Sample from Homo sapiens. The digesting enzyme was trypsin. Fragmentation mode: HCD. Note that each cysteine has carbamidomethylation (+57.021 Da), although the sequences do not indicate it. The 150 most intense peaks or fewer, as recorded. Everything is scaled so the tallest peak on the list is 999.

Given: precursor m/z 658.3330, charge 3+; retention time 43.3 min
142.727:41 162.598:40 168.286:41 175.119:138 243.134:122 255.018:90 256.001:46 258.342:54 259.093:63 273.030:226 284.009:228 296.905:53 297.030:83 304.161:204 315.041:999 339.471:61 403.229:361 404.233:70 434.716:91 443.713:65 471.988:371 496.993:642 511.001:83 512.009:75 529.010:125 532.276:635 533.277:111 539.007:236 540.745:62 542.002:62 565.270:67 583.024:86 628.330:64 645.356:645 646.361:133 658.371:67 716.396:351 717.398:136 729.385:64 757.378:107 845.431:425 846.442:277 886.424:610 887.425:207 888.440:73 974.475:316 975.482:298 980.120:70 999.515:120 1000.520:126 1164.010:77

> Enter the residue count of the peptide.
16 residues in total.

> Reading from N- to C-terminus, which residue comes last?
That is arginine (R).

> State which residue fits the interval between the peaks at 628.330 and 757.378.
Spacing 129.048 -> glutamate (E), residue mass 129.043.

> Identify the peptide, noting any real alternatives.
LTREQEELEEALEVER
Assignment confidence: 99%

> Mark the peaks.
645.356 = y5; 532.276 = y4; 886.424 = b7; 845.431 = y7; 403.229 = y3; 716.396 = y6; 974.475 = y8; 975.482 = y8 isotope; 887.425 = b7 isotope; 304.161 = y2; 175.119 = y1; 717.398 = y6 isotope; 646.361 = y5 isotope; 1000.520 = b8 isotope; 243.134 = internal EL; 999.515 = b8; 533.277 = y4 isotope; 757.378 = b6; 434.716 = b7-H2O 2+; 404.233 = y3 isotope; 443.713 = b7 2+; 729.385 = a6; 628.330 = b5; 259.093 = internal EE

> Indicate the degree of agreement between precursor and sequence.
The computed m/z is 658.3322; the error is therefore +1.1 ppm.

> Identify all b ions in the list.
b5, b6, b7 and b8.